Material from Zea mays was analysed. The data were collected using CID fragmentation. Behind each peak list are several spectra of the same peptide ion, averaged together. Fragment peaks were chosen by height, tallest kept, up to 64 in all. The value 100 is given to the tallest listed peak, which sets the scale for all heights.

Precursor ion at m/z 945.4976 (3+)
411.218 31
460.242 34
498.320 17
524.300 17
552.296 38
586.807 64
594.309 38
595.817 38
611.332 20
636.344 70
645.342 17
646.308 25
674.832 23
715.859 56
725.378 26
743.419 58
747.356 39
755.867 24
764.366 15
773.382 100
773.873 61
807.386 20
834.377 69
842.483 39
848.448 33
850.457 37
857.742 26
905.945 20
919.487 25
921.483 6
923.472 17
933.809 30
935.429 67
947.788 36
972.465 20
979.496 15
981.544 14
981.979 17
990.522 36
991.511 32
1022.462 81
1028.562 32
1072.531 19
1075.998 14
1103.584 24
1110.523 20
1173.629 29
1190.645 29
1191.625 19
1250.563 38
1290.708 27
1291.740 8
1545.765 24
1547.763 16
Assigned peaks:
  411.22 int. PVVD
  460.24 y4
  524.30 int. PVVDL
  611.33 int. PVVDLS
  646.31 y6
  715.86 y14-H2O(2+)
  747.36 y7
  764.37 y15-H2O(2+)
  773.38 y15(2+)
  773.87 y15(2+) isotope
  834.38 y8
  848.45 b9
  919.49 b10
  935.43 y9
  972.47 b11-H2O
  990.52 b11
  991.51 b11 isotope
  1022.46 y10
  1103.58 b12
  1190.65 b13
  1250.56 y12
  1545.77 y15
Peptide call: PTPSPSPIAAALSVPVVDLSTSTADDAVR
Chance of being right: 0.90
Other candidates: nothing close
Cleavages seen: 13 of 28